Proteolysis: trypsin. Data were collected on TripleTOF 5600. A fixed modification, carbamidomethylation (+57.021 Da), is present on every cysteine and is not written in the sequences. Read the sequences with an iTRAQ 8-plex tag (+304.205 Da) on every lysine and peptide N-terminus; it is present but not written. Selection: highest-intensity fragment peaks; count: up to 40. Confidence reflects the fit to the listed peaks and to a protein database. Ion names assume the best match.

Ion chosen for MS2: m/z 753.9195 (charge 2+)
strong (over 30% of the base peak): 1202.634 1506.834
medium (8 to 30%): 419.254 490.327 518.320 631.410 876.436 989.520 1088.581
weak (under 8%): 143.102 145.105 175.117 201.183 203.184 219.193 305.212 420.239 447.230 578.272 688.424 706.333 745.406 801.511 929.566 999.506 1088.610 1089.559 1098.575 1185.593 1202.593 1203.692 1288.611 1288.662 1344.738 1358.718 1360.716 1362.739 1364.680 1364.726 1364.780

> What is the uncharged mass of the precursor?
Multiplying (m/z − 1.00728) by 2 gives a neutral mass of 1505.824 Da.

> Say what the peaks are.
175.12 y1; 447.23 y4; 578.27 y5; 706.33 y6; 876.44 y8; 989.52 y9; 1088.58 y10; 419.25 b1; 518.32 b2; 631.41 b3; 688.42 b4; 801.51 b5; 929.57 b6; 490.33 a2; 745.41 precursor-NH3 2+; 1506.83 precursor; 305.21 whole tag

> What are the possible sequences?
NVIGLQMGTNR (confident, 99%)

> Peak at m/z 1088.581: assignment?
The annotation at m/z 1088.581 is y10, which stands for the last 10 residues (VIGLQMGTNR), charge 1+.